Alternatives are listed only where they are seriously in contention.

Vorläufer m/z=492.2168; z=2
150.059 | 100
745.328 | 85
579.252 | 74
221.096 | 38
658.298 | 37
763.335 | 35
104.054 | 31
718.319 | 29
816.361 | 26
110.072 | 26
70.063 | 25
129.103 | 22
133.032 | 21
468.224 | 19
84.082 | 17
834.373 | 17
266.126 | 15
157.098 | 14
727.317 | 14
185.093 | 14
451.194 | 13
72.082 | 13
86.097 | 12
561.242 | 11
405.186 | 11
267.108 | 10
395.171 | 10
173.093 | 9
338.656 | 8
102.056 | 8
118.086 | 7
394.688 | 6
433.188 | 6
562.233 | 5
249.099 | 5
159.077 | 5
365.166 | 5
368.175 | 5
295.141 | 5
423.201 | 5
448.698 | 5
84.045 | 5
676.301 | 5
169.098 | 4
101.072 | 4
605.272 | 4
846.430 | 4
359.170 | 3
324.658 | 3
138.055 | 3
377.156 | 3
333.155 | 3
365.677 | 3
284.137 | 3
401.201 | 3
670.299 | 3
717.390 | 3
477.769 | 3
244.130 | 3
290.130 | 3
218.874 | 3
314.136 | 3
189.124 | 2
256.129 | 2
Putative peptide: SPEHQPSAM 99%
Mods: none
Calculated mass: 982.4178 Da
Matched intensity: 74%
Cleavages seen: 8 of 8
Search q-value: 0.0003
Order not shown by the fragments: none
Ion assignments: Imm-P = 70.063, Imm-E-H2O = 84.045, Imm-Q = 101.072, Imm-E = 102.056, Imm-M = 104.054, Imm-H = 110.072, y1 = 150.059, a2 = 157.098, internal SA = 159.077, b2 = 185.093, y2 = 221.096, internal EH-H2O = 249.099, internal PSA = 256.129, internal HQ = 266.126, internal EH = 267.108, b5++ = 290.130, b3 = 314.136, b6++ = 338.656, internal EHQ-H2O = 377.156, internal EHQ = 395.171, y4 = 405.186, a4 = 423.201, b4-H2O = 433.188, y8++ = 448.698, b4 = 451.194, b5-H2O = 561.242, b5-NH3 = 562.233, b5 = 579.252, b6-H2O = 658.298, y6 = 670.299, b6 = 676.301, b7-H2O = 745.328, b7 = 763.335, b8-H2O = 816.361, b8 = 834.373

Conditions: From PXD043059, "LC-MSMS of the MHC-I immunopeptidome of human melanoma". Source organism: Homo sapiens. Protease digestion: not performed. The peptides were measured on orbitrap.